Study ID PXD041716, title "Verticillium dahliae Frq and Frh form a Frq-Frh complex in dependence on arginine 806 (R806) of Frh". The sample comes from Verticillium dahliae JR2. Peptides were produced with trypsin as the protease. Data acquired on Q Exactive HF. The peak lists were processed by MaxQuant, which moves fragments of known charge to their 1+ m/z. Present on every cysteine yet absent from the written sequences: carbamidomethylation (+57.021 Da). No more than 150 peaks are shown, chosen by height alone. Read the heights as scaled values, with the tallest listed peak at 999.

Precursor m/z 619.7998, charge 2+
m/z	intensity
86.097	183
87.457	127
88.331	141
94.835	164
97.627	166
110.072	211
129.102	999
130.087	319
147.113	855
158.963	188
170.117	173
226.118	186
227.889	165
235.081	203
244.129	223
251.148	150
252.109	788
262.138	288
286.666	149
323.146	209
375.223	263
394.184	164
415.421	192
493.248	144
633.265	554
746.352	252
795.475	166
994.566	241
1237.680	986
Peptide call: NHAAVLPDCNK, probability 0.99
Modifications: only the fixed ones
Formula: C51H83N17O17S
Calculated mass: 1237.5874 Da
Precursor error: -1.9 ppm
Matched intensity: 58%
Bonds covered: 6 of 10
Precursor neutral mass: 1237.585 Da
Residues whose order the peaks leave open: N1-H2, P7-N10
Annotated peaks: y1 at 147.113 | y5 at 633.265 | y6 at 746.352 | b2 at 252.109 | b3 at 323.146 | b4 at 394.184 | b5 at 493.248 | y1-H2O at 129.102 | y1-NH3 at 130.087 | y2-NH3 at 244.129 | b2-NH3 at 235.081 | L/I immonium at 86.097 | H immonium at 110.072